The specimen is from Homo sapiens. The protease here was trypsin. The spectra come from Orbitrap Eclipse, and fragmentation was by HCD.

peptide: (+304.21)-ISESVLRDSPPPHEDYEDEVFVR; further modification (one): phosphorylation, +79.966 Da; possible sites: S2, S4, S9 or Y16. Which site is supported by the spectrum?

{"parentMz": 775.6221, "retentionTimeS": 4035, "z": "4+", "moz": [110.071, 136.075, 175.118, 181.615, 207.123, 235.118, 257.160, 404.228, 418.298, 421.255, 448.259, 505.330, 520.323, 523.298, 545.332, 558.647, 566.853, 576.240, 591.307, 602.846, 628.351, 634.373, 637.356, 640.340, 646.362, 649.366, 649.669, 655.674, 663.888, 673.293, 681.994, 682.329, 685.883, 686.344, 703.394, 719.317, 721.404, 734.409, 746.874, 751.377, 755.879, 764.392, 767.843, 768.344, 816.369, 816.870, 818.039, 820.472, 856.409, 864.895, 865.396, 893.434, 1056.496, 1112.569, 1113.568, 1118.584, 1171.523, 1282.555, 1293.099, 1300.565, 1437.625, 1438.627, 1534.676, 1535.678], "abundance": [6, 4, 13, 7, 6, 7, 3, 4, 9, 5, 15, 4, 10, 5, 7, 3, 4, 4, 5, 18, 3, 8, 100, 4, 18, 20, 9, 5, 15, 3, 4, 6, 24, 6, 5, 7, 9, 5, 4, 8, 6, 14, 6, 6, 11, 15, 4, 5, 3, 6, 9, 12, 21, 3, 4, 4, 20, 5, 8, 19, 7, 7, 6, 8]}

Position of the modification: S9. Written out: (+304.21)-ISESVLRDS(+79.97)PPPHEDYEDEVFVR. It is S9, and not S4, that fits b7^2+ at 545.332, b8^2+ at 602.846 and b4 at 721.404. The fragment evidence, b8^2+ at 602.846, b3 at 634.373 and b4 at 721.404, agrees with S9 but not with S2. On the basis of y8 at 1056.496, y9 at 1171.523 and y10 at 1300.565, the site that fits is S9, not Y16.

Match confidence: confident, 99%
Fragment matches: 175.118 = y1; 421.255 = y3; 520.323 = y4; 649.366 = y5; 764.392 = y6; 893.434 = y7; 1056.496 = y8; 1171.523 = y9; 1300.565 = y10; 1437.625 = y11; 719.317 = y11^2+; 1534.676 = y12; 767.843 = y12^2+; 816.369 = y13^2+; 864.895 = y14^2+; 418.298 = b1; 505.330 = b2; 634.373 = b3; 721.404 = b4; 820.472 = b5; 545.332 = b7^2+; 602.846 = b8^2+; 686.344 = b9^2+; 681.994 = b15^3+; 257.160 = y2-17; 404.228 = y3-17; 1282.555 = y10-18; 703.394 = b4-18; 637.356 = b9-98^2+; 685.883 = b10-98^2+; 734.409 = b11-98^2+; 207.123 = internal PH-28; 235.118 = internal PH; 576.240 = internal PPHED; 673.293 = internal PPPHED; 110.071 = imm H; 136.075 = imm Y; 682.329 = b15^3+ 13C; 768.344 = y12^2+ 13C; 816.870 = y13^2+ 13C; 865.396 = y14^2+ 13C; 1438.627 = y11 13C; 1535.678 = y12 13C